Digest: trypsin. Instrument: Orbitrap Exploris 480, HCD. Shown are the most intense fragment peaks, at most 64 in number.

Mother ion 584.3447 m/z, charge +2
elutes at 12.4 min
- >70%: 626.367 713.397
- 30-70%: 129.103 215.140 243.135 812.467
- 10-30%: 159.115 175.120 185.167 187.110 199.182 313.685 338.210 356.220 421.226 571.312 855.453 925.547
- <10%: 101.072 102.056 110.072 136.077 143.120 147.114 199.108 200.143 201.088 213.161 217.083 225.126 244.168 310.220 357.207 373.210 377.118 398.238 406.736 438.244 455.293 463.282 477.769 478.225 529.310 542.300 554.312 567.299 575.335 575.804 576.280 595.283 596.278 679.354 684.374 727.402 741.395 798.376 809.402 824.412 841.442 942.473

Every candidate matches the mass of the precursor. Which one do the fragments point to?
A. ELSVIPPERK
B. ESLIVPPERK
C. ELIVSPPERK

C: ELIVSPPERK. The matched b and y ions number 7 for A, 5 for B and 13 for C.

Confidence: confident
Matched peaks: 102.056 a1, 129.103 y1-H2O, 147.114 y1, 159.115 internal-VS-CO, 185.167 internal-IV-CO, 187.110 internal-VS, 213.161 internal-IV, 215.140 a2, 225.126 b2-H2O, 243.135 b2, 313.685 y5^2, 338.210 b3-H2O, 356.220 b3, 357.207 y6^2, 406.736 y7^2, 455.293 b4, 463.282 y8^2, 529.310 y4, 575.335 precursor-H2O^2, 626.367 y5, 713.397 y6, 812.467 y7, 925.547 y8